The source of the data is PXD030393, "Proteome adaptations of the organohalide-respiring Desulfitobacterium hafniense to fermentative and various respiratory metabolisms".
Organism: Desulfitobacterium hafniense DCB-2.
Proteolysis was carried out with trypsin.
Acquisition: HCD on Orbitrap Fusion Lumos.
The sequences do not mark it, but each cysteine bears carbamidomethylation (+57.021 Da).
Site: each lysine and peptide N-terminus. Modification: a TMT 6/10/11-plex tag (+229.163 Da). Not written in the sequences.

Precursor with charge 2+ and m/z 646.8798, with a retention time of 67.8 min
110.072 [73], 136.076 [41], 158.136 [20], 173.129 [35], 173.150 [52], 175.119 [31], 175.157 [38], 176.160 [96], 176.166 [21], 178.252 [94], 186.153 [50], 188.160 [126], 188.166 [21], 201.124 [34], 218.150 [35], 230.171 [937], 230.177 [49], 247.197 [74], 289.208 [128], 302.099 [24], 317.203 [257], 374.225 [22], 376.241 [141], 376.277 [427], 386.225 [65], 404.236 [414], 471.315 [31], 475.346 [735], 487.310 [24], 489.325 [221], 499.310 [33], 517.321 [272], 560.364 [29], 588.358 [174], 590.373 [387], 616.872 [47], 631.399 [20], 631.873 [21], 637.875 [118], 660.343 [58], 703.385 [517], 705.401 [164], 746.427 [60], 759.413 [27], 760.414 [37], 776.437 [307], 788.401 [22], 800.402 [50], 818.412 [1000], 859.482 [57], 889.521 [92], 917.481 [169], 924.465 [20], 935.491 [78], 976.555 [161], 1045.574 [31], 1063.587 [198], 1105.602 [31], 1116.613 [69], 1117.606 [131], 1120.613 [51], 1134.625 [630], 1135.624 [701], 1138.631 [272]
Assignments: 173.13 -> int. SI-CO | 201.12 -> int. SI | 230.17 -> whole tag | 289.21 -> a1 | 302.10 -> int. ADD | 317.20 -> b1 | 376.24 -> a2 | 376.28 -> y1 | 386.23 -> b2-H2O | 404.24 -> b2 | 475.35 -> y2 | 489.33 -> a3 | 499.31 -> b3-H2O | 517.32 -> b3 | 560.36 -> a4 | 588.36 -> b4 | 590.37 -> y3 | 637.88 -> precursor-H2O 2+ | 703.39 -> b5 | 705.40 -> y4 | 759.41 -> y5-NH3 | 776.44 -> y5 | 800.40 -> b6-H2O | 818.41 -> b6 | 889.52 -> y6 | 917.48 -> b7 | 976.56 -> y7
Best match: SSIADDVK
ID confidence: 99%
Competing matches: none
Molecular formula: C50[13C]8H99N11[15N]2O19
Theoretical neutral mass: 1291.7389 Da
Precursor error: +4.7 ppm
Share of listed intensity explained: 67%
Cleavages seen: 7 of 7
From protein: Heat-inducible transcription repressor HrcA (hrcA, B8FUN6)
Location: 83-90
Taxon: Desulfitobacterium hafniense
Precursor neutral mass: 1291.745 Da
Order taken from the database: none